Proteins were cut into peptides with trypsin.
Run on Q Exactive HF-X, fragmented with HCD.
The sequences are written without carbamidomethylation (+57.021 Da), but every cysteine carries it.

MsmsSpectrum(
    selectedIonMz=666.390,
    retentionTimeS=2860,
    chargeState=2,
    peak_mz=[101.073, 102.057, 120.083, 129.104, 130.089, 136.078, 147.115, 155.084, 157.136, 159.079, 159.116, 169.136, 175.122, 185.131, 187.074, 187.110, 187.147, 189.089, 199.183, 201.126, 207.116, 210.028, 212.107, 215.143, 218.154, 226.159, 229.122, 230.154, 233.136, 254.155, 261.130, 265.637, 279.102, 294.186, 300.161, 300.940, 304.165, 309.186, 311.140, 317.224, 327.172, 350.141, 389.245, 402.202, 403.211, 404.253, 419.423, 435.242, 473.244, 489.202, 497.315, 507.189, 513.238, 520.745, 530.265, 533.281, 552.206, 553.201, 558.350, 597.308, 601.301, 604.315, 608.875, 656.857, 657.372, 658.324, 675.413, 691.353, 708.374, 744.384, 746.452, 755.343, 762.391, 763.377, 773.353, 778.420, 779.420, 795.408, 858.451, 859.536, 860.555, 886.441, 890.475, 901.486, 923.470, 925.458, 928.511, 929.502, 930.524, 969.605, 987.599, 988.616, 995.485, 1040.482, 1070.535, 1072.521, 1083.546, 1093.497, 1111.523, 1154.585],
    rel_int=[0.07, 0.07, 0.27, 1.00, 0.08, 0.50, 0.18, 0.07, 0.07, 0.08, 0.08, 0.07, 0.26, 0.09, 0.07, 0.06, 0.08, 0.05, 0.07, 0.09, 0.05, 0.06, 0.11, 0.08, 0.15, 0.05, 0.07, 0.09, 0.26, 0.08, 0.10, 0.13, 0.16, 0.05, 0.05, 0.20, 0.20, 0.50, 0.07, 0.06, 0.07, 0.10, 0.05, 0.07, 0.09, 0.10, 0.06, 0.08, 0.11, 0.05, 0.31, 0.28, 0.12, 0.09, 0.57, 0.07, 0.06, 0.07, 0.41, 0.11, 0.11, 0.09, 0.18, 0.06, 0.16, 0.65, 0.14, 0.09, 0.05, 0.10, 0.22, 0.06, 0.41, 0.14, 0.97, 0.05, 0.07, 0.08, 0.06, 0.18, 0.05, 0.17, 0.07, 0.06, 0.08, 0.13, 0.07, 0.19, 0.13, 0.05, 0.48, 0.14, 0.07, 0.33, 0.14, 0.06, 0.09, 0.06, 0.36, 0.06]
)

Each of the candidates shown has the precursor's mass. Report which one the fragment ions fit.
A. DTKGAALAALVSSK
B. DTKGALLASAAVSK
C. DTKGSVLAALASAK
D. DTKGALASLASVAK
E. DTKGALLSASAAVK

D fits best. Matches among the b and y ions: 8 for A, 10 for B, 6 for C, 13 for D and 9 for E.

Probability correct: 0.99
Matched peaks: y1-18 = 129.104 | y11 = 987.599 | y12^2 = 558.350 | y8 = 746.452 | y9 = 859.536 | y13^2 = 608.875 | y1 = 147.115 | prec-18^2 = 657.372 | y2 = 218.154 | y7 = 675.413 | b5 = 473.244 | y4 = 404.253 | y2-17 = 201.126 | y1-17 = 130.089 | b10 = 928.511 | b3-18 = 327.172 | b4 = 402.202 | y3 = 317.224 | a2 = 189.089
Apparently also in the isolation window: M[Oxidation]IFQSVEFTGR, 2+, precursor 665.84. Ions: y1 = 175.122 | b2 = 261.130 | y6 = 708.374 | y7 = 795.408 | y8 = 923.470 | y9 = 1070.535